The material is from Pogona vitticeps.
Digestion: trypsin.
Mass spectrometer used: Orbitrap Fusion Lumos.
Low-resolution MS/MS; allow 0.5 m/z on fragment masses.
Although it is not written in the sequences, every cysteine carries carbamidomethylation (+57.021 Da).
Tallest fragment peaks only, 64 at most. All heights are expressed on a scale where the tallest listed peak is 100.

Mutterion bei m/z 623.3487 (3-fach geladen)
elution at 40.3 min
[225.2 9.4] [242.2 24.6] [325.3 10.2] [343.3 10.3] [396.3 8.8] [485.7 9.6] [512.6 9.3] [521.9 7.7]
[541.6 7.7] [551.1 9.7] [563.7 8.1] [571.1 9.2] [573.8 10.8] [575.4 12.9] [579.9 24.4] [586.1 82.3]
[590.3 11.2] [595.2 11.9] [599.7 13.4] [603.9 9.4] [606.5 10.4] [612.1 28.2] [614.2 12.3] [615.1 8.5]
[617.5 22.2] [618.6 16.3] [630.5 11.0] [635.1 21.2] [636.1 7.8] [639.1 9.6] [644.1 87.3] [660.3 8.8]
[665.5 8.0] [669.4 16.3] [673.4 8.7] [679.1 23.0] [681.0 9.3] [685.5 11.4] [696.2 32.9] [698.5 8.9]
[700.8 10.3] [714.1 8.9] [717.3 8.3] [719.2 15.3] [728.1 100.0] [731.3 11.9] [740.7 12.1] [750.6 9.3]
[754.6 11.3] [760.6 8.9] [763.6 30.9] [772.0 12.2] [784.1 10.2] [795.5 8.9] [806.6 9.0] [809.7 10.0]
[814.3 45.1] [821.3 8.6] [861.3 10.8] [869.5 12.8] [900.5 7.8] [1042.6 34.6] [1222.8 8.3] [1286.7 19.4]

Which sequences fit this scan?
{"LQTAPAPM[+15.9949]PDLKNIKSK": 0.99}

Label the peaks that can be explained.
- y6, 717.3
- y9, 1042.6
- y9^2, 521.9
- y10^2, 595.2
- y11, 1286.7
- y11^2, 644.1
- y13^2, 728.1
- y14^2, 763.6
- y15^2, 814.3
- y16^3, 586.1
- b2, 242.2
- b3, 343.3
- b2-17, 225.2
- b3-18, 325.3
- b4-18, 396.3
- precursor-18^3, 617.5